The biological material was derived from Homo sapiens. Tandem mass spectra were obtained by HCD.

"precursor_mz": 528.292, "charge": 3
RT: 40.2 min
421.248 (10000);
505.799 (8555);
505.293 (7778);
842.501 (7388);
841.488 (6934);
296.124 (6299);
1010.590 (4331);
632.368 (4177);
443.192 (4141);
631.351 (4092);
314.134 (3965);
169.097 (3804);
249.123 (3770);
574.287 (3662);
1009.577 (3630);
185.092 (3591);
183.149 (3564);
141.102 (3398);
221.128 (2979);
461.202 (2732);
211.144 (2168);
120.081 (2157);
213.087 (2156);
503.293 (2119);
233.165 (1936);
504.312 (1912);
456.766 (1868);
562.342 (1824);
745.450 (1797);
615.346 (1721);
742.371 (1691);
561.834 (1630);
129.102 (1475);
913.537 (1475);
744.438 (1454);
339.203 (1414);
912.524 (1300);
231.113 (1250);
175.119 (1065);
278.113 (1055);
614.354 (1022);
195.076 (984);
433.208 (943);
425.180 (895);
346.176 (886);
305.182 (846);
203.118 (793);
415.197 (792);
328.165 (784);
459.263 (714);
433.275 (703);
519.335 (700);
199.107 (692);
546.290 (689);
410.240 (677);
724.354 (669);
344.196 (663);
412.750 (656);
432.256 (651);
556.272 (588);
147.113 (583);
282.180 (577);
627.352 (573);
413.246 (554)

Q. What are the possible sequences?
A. DPTFIPAPIQAKTSP (confidence 90%)

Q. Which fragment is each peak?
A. 120.08 (F immonium), 141.10 (int(PA-CO)), 169.10 (int(PA)), 183.15 (int(IP-CO)), 185.09 (a2), 195.08 (b2-H2O), 199.11 (int(PT)), 211.14 (int(IP)), 213.09 (b2), 296.12 (b3-H2O), 314.13 (b3), 421.25 (y8(2+)), 432.26 (y4), 443.19 (b4-H2O), 456.77 (y9(2+)), 459.26 (int(PTFI)), 461.20 (b4), 503.29 (y5), 505.29 (y10(2+)), 505.80 (y10(2+) 13C), 556.27 (b5-H2O), 561.83 (y11(2+)), 574.29 (b5), 627.35 (int(PTFIPA)), 631.35 (y6), 724.35 (b7-H2O), 742.37 (b7), 744.44 (y7), 841.49 (y8), 912.52 (y9), 1009.58 (y10)

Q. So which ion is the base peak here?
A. m/z 421.248 = y8(2+); the last 8 residues (PIQAKTSP), charge 2+.

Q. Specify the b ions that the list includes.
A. b2, b3, b4, b5 and b7.

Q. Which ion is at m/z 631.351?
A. The signal at m/z 631.351 is annotated y6: the last 6 residues (QAKTSP), charge 1+.

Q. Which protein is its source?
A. Angiotensinogen (AGT, P01019), residues 55 to 69.